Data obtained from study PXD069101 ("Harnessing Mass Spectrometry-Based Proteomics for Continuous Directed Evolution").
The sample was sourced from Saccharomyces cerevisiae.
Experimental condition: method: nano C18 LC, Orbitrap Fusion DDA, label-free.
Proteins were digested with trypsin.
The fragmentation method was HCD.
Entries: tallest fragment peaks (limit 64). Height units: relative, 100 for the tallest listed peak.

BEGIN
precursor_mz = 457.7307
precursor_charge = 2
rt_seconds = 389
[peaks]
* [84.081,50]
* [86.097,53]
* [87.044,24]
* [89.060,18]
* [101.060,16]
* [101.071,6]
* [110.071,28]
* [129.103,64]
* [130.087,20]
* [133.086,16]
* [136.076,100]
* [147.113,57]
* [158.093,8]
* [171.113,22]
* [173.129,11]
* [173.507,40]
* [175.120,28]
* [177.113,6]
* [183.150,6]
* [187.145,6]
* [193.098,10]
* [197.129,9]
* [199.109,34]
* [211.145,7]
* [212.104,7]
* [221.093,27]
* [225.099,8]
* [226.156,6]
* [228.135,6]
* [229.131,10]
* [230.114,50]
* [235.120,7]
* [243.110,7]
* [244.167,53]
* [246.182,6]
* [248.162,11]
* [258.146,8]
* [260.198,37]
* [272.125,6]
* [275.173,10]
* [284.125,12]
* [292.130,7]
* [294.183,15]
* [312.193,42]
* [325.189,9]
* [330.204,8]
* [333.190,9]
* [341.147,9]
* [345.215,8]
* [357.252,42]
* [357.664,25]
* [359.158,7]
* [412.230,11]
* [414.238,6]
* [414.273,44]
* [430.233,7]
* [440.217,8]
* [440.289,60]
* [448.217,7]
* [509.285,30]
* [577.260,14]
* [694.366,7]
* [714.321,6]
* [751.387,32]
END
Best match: YGANPHQK, probability 0.99
Mods: none; Formula: C40H59N13O12; Monoisotopic mass: 913.4406 Da; Precursor mass error: +6.8 ppm; From protein: Bifunctional purine biosynthesis protein ADE17 (ADE17, P38009); Taxon: Saccharomyces cerevisiae
Interpreted peaks: y1 +K 147.113, y2 +Q 275.173, y3 +H 412.230, y4 +P 509.285, y6 +AN 694.366, y7 +G 751.387, b2 +YG 221.093, b3 +A 292.130, y1-H2O 129.103, y1-NH3 130.087, y2-NH3 258.146, a2 193.098, int(GAN) 243.110, imm. K-NH3 84.081, imm. Q 101.071, imm. H 110.071, imm. Y 136.076